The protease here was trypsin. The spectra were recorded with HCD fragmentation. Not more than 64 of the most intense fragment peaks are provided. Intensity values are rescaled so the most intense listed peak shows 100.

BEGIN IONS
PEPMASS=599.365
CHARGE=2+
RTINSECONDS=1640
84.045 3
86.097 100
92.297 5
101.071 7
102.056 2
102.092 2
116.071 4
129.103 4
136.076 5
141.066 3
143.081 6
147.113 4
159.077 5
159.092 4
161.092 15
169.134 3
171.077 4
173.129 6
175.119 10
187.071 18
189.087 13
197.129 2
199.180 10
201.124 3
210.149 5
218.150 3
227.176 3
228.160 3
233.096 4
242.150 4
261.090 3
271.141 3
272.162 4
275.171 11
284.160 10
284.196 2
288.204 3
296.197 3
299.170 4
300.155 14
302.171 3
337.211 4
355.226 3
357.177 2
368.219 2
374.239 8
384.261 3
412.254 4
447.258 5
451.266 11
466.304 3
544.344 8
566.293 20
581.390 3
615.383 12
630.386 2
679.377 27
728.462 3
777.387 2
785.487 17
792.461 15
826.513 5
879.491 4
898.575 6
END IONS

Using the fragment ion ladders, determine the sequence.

The precursor at m/z 599.365 with charge 2+ has a neutral mass of 1196.715 Da.

y series from the C-terminal end, starting value H2O + H+ (19.018):
y1 147.113: +128.095 = K
y2 218.150: +71.037 = A
y3 275.171: +57.021 = G
y4 374.239: +99.068 = V
y6 544.344: +170.105 = a gap that could be A + V, or G + L/I
y7 615.383: +71.039 = A
y8 728.462: +113.079 = L/I
y9 785.487: +57.025 = G
y10 898.575: +113.088 = L/I
The last y ion falls 299.15 short of MH+, which corresponds to a gap that could be L/I + W

b ions, from the N-terminus, starting at a proton (1.007):
b? 187.071: +186.064 = a gap that could be W, or A + D, or E + G
b? 300.155: +113.084 = L/I

So far the sequence reads {186.064}LLGLA{170.105}VGAK, with masses in place of the unread parts. Leu and Ile weigh the same, so both are written L.

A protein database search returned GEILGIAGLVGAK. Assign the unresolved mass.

186.064 = GE (calculated 186.064)
170.105 = GL (calculated 170.106)
Whole peptide: calculated 1196.713 Da, measured 1196.715.

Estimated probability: 99%
Assignments: 147.113: y1, 218.150: y2, 275.171: y3, 374.239: y4, 544.344: y6, 615.383: y7, 728.462: y8, 785.487: y9, 898.575: y10, 187.071: b2, 300.155: b3, 129.103: y1-H2O, 201.124: y2-NH3, 159.077: a2, 272.162: a3, 199.180: internal IL-CO, 227.176: internal IL, 242.150: internal GIA, 284.196: internal ILG, 299.170: internal GIAG, 84.045: immonium E-H2O, 86.097: immonium L/I, 102.056: immonium E